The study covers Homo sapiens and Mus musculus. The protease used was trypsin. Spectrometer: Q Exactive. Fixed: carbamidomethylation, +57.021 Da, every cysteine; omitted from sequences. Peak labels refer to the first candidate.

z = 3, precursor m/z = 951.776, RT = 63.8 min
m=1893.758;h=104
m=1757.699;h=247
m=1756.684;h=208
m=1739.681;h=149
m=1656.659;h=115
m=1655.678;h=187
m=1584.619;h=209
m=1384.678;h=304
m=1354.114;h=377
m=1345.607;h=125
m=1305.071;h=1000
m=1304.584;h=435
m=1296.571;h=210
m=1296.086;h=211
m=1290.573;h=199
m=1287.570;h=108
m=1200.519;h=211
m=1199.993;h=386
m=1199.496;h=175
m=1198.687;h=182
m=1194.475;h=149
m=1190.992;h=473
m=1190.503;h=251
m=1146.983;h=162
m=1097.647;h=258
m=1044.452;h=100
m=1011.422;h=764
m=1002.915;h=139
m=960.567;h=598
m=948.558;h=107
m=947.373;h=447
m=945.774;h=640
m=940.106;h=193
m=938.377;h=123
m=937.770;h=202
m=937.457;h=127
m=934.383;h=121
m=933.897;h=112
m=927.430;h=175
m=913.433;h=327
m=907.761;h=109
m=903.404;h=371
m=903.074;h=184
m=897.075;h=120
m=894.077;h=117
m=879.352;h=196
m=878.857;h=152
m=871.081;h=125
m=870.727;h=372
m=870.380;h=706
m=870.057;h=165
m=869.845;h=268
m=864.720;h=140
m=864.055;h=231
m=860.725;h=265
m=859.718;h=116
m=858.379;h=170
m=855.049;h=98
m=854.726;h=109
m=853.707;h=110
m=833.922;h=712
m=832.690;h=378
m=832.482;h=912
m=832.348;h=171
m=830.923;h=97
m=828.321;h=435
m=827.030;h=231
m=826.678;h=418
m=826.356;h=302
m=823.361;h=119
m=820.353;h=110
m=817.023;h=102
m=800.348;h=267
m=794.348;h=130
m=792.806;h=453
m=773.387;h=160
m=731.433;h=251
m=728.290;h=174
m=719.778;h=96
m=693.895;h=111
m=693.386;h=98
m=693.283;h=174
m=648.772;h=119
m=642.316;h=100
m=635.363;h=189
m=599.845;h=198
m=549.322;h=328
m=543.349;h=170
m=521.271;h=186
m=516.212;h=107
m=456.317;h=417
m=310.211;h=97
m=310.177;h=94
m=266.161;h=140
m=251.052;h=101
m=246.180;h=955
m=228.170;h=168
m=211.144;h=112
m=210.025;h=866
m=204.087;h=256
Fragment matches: 246.180 y2, 456.317 y4, 543.349 y5, 731.433 y7, 832.482 y8, 960.567 y9, 1097.647 y10, 549.322 y10(2+), 1198.687 y11, 599.845 y11(2+), 635.363 y12(2+), 913.433 y23(3+), 693.283 b5, 516.212 b8(2+), 1194.475 b9, 728.290 b11(2+), 1584.619 b12, 792.806 b12(2+), 828.321 b13(2+), 1756.684 b14, 878.857 b14(2+), 1893.758 b15, 947.373 b15(2+), 1011.422 b16(2+), 1199.496 b20(2+), 1304.584 b22(2+), 1354.114 b23(2+), 228.170 y2-18, 719.778 b11-17(2+), 1739.681 b14-17, 869.845 b14-18(2+), 938.377 b15-18(2+), 1002.915 b16-17(2+), 1146.983 b19-18(2+), 1190.503 b20-18(2+), 1190.992 b20-17(2+), 1345.607 b23-17(2+), 945.774 prec-18(3+), 211.144 internal-PI, 266.161 internal-HK, 310.211 internal-PIV, 879.352 b14(2+) isotope, 1199.993 b20(2+) isotope, 1757.699 b14 isotope
Ranked matches:
1. DEYERHNSYTCEATHKTSTSPIVK | 99%
PTMs: only the fixed ones; Chemical formula: C120H185N35O44S; Theoretical neutral mass: 2852.3035 Da; Matched intensity: 51%; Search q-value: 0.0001; Stretches of unproven order: E2-R5, H6-S8, T10-C11, S18-T19, P21-I22